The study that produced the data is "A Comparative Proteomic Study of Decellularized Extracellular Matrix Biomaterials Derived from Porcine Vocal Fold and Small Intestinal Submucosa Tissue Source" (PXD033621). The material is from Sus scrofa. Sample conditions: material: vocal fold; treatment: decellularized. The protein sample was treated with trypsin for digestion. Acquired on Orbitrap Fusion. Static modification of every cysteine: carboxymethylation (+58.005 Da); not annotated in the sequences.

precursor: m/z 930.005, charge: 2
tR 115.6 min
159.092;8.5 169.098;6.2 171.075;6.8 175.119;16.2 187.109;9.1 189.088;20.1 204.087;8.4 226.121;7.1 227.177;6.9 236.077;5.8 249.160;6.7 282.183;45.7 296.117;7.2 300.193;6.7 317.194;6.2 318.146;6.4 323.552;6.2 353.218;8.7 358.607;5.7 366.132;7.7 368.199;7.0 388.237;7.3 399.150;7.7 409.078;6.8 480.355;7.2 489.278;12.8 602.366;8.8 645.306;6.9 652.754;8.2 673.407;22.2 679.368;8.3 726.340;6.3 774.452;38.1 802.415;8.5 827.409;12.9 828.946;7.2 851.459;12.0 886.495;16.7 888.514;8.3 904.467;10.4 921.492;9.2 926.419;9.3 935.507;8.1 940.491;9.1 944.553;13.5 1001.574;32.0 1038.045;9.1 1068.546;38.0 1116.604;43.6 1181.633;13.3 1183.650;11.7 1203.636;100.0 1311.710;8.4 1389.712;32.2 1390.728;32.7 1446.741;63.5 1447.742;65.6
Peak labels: 175.119 is y1 | 317.194 is y3 | 388.237 is y4 | 489.278 is y5 | 602.366 is y6 | 673.407 is y7 | 774.452 is y8 | 944.553 is y10 | 1001.574 is y11 | 1116.604 is y12 | 1203.636 is y13 | 1389.712 is y14 | 1446.741 is y15 | 187.109 is b2 | 300.193 is b3 | 169.098 is b2-H2O | 282.183 is b3-H2O | 921.492 is precursor-NH3(2+) | 227.177 is int LL | 159.092 is W immonium | 1390.728 is y14 iso1 | 1447.742 is y15 iso1
Plausible peptides:
1. VSLLGWSDGGITALTAAAR (99%)
Modified residues: none
Molecular formula: C82H135N23O26
Calculated mass: 1857.9949 Da
Backbone bonds with an ion: 15 of 18
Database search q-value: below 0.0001
Observed mass: 1857.995 Da
Residues whose order the peaks leave open: V1-S2, G10-I11